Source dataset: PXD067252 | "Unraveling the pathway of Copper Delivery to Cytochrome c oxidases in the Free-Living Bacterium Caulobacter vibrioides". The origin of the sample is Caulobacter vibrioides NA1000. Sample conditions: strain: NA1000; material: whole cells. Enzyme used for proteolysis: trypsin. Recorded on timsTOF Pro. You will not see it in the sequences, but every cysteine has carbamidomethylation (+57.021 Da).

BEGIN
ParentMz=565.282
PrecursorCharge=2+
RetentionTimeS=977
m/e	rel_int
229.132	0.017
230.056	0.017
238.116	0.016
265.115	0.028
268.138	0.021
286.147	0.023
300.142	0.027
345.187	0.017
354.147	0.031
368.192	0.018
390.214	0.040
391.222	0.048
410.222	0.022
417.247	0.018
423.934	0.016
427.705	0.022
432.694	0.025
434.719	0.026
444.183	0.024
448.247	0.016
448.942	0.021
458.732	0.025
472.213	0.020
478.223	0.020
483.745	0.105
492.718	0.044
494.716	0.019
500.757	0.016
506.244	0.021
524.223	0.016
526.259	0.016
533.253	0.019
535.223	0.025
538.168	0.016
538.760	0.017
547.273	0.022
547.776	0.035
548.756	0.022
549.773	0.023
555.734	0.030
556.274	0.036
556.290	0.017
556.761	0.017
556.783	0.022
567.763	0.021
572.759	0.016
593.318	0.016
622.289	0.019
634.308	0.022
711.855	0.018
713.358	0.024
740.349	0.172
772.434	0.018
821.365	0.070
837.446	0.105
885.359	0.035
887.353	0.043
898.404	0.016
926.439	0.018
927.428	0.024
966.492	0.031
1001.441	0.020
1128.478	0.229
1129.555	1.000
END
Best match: YEGRPHWGK, 99%
Mods: none
Intensity explained: 52%
Bonds covered: 5 of 8
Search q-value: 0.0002
Organism: Caulobacter vibrioides
Fragment assignments:
  265.115 a2
  390.214 y3
  483.745 y8 2+
  506.244 b4
  556.274 precursor-H2O 2+
  556.761 precursor-NH3 2+
  740.349 b6
  837.446 y7
  926.439 b7
  966.492 y8
  1129.555 precursor